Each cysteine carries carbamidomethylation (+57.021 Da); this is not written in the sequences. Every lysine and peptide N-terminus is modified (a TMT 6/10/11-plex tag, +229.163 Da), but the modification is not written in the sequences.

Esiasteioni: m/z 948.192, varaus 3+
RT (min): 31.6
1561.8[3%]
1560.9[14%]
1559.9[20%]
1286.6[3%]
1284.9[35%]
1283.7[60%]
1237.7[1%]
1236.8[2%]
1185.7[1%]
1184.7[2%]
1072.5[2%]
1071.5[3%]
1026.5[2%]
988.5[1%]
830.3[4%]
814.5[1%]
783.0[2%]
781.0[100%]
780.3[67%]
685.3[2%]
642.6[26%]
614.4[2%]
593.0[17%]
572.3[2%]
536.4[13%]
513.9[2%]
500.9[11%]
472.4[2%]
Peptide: SEPAAEEGALVPPEPIPGTAQPVK (fairly confident)
Modifications: only the fixed ones
Calculated mass: 2841.5530 Da
Matched intensity: 71%
Bonds covered: 10 of 23
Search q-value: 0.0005
From protein: Tether containing UBX domain for GLUT4 (ASPSCR1, Q9BZE9)
Position in protein: 513-536
Order not fixed by the main ion series: S1-A4, E7-G8, P12-E14, P15-I16, P17-Q21, P22-K24
Fragment annotation: b8++ (500.9); y8++ (513.9); b9++ (536.4); y3 (572.3); b10++ (593.0); b4 (614.4); b11++ (642.6); b5 (685.3); y13++ (780.3); b6 (814.5); y14++ (830.3); b9 (1071.5); b9 iso1 (1072.5); y10 (1236.8); y10 iso1 (1237.7); b11 (1283.7); b11 iso1 (1284.9); y13 (1559.9); y13 iso1 (1560.9)

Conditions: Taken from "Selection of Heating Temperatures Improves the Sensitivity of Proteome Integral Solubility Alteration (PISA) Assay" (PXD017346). Origin (species): Homo sapiens. Peptides were produced with trypsin as the protease. Data were collected with CID fragmentation on Orbitrap Fusion. Fragment tolerance: 0.5 m/z.